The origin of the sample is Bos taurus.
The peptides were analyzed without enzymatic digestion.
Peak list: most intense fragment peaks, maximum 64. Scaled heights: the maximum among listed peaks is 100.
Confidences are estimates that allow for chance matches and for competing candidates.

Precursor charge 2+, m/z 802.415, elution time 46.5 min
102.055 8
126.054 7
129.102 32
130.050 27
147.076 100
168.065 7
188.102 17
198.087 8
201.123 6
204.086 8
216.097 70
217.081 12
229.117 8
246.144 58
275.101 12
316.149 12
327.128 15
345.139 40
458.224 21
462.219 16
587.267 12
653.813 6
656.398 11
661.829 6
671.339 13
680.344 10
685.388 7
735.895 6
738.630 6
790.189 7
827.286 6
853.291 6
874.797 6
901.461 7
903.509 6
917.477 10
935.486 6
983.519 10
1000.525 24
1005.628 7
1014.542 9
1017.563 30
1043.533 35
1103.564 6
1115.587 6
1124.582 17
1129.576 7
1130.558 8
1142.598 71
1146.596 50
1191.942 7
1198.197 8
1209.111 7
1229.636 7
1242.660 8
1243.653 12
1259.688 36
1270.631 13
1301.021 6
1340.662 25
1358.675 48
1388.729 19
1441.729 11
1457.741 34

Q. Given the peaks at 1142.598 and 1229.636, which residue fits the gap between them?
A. Gap 87.038: serine (S), residue mass 87.032.

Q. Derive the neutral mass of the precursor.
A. 1602.815 Da, found by subtracting 1.00728 from the m/z and multiplying the difference by 2.

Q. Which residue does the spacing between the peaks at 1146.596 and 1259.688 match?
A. Gap 113.092: leucine or isoleucine (L/I), residue mass 113.084.

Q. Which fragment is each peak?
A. y1 +Q 147.08; y2 +V 246.14; y4 +SE 462.22; y8 903.51; y9 +N 1017.56; y10 +E 1146.60; y11 +I 1259.69; y12 +E 1388.73; b2 +NT 216.10; b3 +E 345.14; b4 +I 458.22; b5 +E 587.27; b9 1043.53; b10 +V 1142.60; b11 +S 1229.64; b12 +E 1358.68; b13 +V 1457.74; y1-NH3 130.05; y2-NH3 229.12; y9-NH3 1000.53; y10-NH3 1129.58; y11-NH3 1242.66; b2-H2O 198.09; b3-H2O 327.13; b10-H2O 1124.58; b12-H2O 1340.66; a2 188.10; internal-SE 217.08; internal-VSE 316.15; imm E 102.06

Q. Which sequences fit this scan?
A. NTEIENTKLVSEVQ
Confidence: confident, 99%

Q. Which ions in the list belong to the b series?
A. b2, b3, b4, b5, b9, b10, b11, b12 and b13.